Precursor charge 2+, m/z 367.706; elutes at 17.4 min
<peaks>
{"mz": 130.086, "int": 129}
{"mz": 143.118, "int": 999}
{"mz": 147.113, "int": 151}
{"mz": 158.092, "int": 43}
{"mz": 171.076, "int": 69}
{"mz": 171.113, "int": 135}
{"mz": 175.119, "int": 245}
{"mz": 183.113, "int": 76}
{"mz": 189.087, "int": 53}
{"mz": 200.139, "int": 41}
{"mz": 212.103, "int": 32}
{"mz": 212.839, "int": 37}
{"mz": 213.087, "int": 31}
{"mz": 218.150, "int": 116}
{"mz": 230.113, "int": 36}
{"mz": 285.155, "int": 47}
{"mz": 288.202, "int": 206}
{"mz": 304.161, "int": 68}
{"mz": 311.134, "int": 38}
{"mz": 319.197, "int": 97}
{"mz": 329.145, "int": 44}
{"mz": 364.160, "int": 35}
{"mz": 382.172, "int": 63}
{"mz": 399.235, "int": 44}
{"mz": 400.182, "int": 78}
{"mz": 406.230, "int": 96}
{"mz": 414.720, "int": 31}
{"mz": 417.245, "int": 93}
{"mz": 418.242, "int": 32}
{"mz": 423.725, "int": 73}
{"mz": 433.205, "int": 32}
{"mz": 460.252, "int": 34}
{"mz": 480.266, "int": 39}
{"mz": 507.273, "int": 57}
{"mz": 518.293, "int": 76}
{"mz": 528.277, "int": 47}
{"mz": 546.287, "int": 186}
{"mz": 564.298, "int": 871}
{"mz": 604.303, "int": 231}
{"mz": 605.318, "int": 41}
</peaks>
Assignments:
y1 +K	147.113
y2 +A	218.150
y3 +T	319.197
y4 +S	406.230
y5 +T	507.273
y6 +G	564.298
b2 +GL	171.113
y1-NH3	130.086
y6-H2O	546.287
a2	143.118
a3	200.139
internal-TS-H2O	171.076
internal-TS	189.087
Interpretation: GLGTSTAK 0.99
Molecular formula: C30H55N9O12 | Calculated mass: 733.3970 Da | Matched intensity: 62% | Bonds covered: 6 of 7 | From protein: DNA topoisomerase 2-beta (Top2b, Q64511) | Location: 624-631 | Protein's organism: Mus musculus | Precursor neutral mass: 733.397 Da | Order not fixed by the main ion series: G1-L2

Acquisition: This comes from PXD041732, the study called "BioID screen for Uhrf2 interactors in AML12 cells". The sample is from Mus musculus. Conditions of this sample: strain: AML12; material: hepatocyte cell line cells; genotype: doxycycline-inducible Uhrf2-BioID; treatment: doxycycline + MG-132; dose: doxycycline 10 ug/ml, MG-132 5 uM; medium: DMEM, 10% FBS, 1% penicillin/streptomycin, 50 uM biotin; extract: streptavidin pull-down of biotinylated proteins. The digestion used trypsin. Note that the instrument was Q Exactive HF.